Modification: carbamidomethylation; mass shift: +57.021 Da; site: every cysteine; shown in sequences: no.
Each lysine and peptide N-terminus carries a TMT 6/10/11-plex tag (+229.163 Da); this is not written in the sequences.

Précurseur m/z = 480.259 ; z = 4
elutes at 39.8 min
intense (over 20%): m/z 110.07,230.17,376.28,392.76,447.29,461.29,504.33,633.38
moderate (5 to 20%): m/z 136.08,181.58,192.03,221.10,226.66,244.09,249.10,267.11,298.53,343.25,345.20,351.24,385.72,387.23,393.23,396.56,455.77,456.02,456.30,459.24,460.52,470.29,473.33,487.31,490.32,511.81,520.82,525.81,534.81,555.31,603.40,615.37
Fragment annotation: 110.07 is Imm-H | 230.17 is cleaved tag | 249.10 is internal-HE-H2O | 267.11 is internal-HE | 351.24 is b2(2+) | 376.28 is y1 | 385.72 is y4(2+) | 392.76 is b3-H3PO4(2+) | 455.77 is parent-H3PO4(4+) | 456.02 is parent-H3PO4(4+) 13C | 461.29 is b4-H3PO4(2+) | 487.31 is y2-NH3 | 504.33 is y2 | 525.81 is b5-H3PO4(2+) | 615.37 is y3-H2O | 633.38 is y3
Peptide: KNT[Phospho]HEHEQK
Posterior probability: 99%
Matched intensity: 64% | Protein: NTF2 domain-containing protein (PF3D7_1423700, Q8ILL5) | Measured neutral mass: 1917.007 Da | Stretches of unproven order: K1-N2, T3-E5

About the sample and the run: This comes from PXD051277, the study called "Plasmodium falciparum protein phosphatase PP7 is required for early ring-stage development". The analysed material came from Plasmodium falciparum 3D7. Saponin-lysed schizont pellets, urea lysis, LysC/trypsin digestion, TMT10plex labelling and pooling, SMOAC (TiO2 then Fe-NTA) phosphopeptide enrichment, basic reversed-phase fractionation; Orbitrap Eclipse with HCD MS2 or SPS-MS3 acquisition. Sample conditions: strain: 3D7 DiCre PP7-HA:loxP; material: schizonts (saponin-lysed parasite pellet); medium: RPMI 1640 with Albumax II in human erythrocytes; extract: SMOAC phosphopeptide enrichment, basic reversed-phase fractionation; tmt channels: vehicle (DMSO) vs rapamycin-induced PP7 disruption, 5 each; fraction: fraction 4. Proteins were cut into peptides with trypsin. Spectra from Orbitrap Eclipse, fragmentation method HCD.